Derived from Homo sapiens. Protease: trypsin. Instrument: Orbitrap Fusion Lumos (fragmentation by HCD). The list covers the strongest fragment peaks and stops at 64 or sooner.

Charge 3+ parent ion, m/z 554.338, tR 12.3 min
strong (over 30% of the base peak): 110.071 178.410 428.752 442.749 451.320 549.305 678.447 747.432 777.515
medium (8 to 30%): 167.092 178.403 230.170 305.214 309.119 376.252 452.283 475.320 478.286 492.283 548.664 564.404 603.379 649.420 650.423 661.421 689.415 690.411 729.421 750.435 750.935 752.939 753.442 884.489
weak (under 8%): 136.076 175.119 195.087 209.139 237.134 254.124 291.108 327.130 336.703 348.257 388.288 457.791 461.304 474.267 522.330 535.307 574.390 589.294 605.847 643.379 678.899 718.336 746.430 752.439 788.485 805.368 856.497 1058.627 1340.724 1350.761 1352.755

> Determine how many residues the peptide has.
10 amino acid residues.

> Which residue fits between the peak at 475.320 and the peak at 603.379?
Measured gap 128.059 versus residue mass 128.059: a match to glutamine (Q).

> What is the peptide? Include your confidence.
(tmtpro)-AVQSGHVNLK(tmtpro), probability 99%

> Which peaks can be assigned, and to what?
Imm-H 110.071 | internal GH-CO 167.092 | internal GH 195.087 | internal HV-CO 209.139 | internal HV 237.134 | cleaved tag 305.214 | a1 348.257 | b1 376.252 | b6^2+ 442.749 | y1 451.320 | y5^2+ 457.791 | b2 475.320 | b7^2+ 492.283 | p-NH3^3+ 548.664 | b8^2+ 549.305 | y2 564.404 | b3 603.379 | b9^2+ 605.847 | y9^2+ 643.379 | y3-NH3 661.421 | y3 678.447 | b4 690.411 | b5-H2O 729.421 | b5 747.432 | y4 777.515 | a6 856.497 | b6 884.489 | y7 1058.627